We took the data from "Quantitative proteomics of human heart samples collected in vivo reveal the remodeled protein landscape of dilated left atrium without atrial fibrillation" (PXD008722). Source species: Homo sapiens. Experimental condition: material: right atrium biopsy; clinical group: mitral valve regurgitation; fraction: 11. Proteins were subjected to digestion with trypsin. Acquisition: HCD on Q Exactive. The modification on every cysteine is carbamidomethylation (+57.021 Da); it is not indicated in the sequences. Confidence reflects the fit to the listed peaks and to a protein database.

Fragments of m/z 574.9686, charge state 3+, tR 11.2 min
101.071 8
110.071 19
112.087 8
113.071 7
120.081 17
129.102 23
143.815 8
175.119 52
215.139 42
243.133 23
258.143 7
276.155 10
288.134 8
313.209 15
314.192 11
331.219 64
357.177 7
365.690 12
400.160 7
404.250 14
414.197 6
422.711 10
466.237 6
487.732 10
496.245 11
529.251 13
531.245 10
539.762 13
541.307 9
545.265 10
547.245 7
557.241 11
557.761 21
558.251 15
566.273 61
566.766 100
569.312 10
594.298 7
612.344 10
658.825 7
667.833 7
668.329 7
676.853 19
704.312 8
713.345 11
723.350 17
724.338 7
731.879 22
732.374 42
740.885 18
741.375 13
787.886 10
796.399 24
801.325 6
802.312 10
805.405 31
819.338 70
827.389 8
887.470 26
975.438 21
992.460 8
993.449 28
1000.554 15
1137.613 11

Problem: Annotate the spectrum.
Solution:
101.071	Q immonium
110.071	H immonium
120.081	F immonium
129.102	y1-H2O
215.139	a2
243.133	b2
258.143	y2-H2O
276.155	y2
404.250	y3
466.237	internal SQHL
541.307	y4
569.312	y9++
612.344	y5
676.853	y11++
731.879	y12-H2O++
732.374	y12-NH3++
740.885	y12++
796.399	y13-H2O++
805.405	y13++
887.470	y7
1000.554	y8
1137.613	y9

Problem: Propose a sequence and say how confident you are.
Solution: IEQSQHLFQAHKEK
ID confidence: 0.99
Another precursor seems to contribute: ASFNHFDRR (2+), giving y1 175.119, y2 331.219, b5 557.241, b6 704.312, b7 819.338, b8 975.438